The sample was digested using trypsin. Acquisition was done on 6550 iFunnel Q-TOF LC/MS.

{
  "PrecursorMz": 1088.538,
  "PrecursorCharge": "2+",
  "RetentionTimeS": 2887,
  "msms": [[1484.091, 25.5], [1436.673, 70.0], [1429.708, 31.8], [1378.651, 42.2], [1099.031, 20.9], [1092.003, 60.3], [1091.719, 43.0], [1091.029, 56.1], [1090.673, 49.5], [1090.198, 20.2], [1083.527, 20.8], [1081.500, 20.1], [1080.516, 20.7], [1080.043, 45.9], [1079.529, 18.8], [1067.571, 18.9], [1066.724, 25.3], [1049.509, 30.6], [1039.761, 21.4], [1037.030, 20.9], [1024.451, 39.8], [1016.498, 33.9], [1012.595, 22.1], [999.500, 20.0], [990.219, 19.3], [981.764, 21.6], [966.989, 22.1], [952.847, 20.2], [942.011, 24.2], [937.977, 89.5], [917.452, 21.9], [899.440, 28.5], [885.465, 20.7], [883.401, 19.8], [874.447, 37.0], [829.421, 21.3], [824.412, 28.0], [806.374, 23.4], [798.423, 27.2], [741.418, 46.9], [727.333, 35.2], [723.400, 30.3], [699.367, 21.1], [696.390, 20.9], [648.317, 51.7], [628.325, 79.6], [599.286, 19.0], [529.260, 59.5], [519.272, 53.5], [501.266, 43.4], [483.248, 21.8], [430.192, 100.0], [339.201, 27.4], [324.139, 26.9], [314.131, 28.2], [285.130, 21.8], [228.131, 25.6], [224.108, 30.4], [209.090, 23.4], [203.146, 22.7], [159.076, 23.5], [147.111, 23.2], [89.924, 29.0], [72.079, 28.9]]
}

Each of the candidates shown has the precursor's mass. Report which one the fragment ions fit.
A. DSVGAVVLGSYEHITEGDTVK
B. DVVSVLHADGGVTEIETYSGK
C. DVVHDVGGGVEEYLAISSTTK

Selected: A, DSVGAVVLGSYEHITEGDTVK.

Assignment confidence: high
Ion assignments:
  147.111 y1
  519.272 y5
  648.317 y6
  999.500 y9
  1378.651 y12
  824.412 y15++
  937.977 y18++
  430.192 b5
  529.260 b6
  628.325 b7
  741.418 b8
  798.423 b9
  885.465 b10
  829.421 b16++
  501.266 y5-H2O
  723.400 b8-H2O
  1079.529 parent-H2O++
  1080.043 parent-NH3++
  228.131 VGA internal
  72.079 imm(V)